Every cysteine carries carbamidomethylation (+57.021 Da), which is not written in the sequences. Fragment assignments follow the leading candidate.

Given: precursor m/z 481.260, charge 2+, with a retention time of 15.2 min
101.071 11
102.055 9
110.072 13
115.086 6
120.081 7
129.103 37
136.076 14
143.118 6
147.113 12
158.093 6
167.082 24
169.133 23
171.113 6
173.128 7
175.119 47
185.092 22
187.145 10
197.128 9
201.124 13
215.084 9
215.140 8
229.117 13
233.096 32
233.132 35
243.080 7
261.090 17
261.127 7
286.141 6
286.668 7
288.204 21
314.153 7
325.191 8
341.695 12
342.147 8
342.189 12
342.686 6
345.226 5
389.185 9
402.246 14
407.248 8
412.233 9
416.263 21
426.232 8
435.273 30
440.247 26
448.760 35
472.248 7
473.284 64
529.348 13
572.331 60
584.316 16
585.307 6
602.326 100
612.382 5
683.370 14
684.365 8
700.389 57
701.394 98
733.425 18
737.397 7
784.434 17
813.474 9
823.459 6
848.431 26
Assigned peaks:
143.118 → a2
158.093 → y1-NH3
171.113 → b2
175.119 → y1
286.141 → b3
345.226 → y3
416.263 → y4
529.348 → y5
612.382 → y6-CH4SO
784.434 → y8-CH4SO
848.431 → y8
Likeliest peptide: IGDM[Oxidation]IAVAR
ID confidence: 90%
Also possible: none
Chemical formula: C40H72N12O13S
Bonds covered: 7 of 8
Measured neutral mass: 960.505 Da
Probable second peptide in the scan: M[Oxidation]LQHFIR [z=2] - b2 261.127, y2 288.204, b3 389.185, y3 435.273, y4 572.331, y5 700.389, y6 813.474

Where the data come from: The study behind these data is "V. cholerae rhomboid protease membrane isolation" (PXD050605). Source organism: Vibrio cholerae O1 biovar El Tor str. N16961. Cells lysed by French Press, membranes pelleted by ultracentrifugation, SDS-PAGE gel cut into 10 bands, in-gel trypsin digestion, nanoLC-MS/MS on Orbitrap Fusion Lumos, data-dependent acquisition. Sample details: strain: N16961; material: membrane fraction; fraction: gel band 10. Digestion enzyme: trypsin. Mass spectrometer used: Orbitrap Fusion Lumos.